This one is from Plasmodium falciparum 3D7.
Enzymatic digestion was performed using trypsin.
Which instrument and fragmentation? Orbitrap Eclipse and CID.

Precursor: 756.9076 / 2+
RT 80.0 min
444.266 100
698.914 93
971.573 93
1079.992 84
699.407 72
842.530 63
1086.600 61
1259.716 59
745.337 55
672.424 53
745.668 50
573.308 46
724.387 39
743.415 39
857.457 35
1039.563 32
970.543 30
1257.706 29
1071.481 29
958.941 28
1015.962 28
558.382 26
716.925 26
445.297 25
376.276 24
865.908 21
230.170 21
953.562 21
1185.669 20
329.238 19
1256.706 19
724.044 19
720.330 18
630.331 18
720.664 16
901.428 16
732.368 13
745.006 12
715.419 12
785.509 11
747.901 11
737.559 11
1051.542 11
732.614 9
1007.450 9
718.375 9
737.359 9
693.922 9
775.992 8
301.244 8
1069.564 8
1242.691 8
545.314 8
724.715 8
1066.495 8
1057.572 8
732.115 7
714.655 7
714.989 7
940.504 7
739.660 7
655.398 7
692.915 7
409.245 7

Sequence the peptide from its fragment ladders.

The 2+ precursor at m/z 756.9076 corresponds to a neutral mass of 1511.801 Da.

b ladder as read from the N-terminus, with a proton (1.007) as the base:
b1 329.238: +328.231 = V with the terminal +229.16
b2 444.266: +115.028 = D
b3 573.308: +129.042 = E
b4 630.331: +57.023 = G
b5 743.415: +113.084 = L/I
b6 857.457: +114.042 = N
b7 970.543: +113.086 = L/I
MH+ - H2O - last b ion: 524.25 = a gap of unknown composition

What the steps support is (+229.16)-VDEGLNL<gap 524.25>; they leave the rest open. Read L as L or I.

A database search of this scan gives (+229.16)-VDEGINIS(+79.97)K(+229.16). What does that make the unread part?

524.25 = S(+79.97)K(+229.16) (calculated 524.256)
Calculated mass 1511.800 Da; observed 1511.801 Da.

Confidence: very strong
Assignments: 230.170 is intact tag, 301.244 is a1, 329.238 is b1, 376.276 is y1, 444.266 is b2, 445.297 is y2-H3PO4, 545.314 is a3, 558.382 is y3-H3PO4, 573.308 is b3, 630.331 is b4, 672.424 is y4-H3PO4, 715.419 is a5, 743.415 is b5, 747.901 is p-H2O++, 785.509 is y5-H3PO4, 842.530 is y6-H3PO4, 857.457 is b6, 940.504 is y6, 970.543 is b7, 971.573 is y7-H3PO4, 1039.563 is b8-H3PO4, 1051.542 is y7-H2O, 1086.600 is y8-H3PO4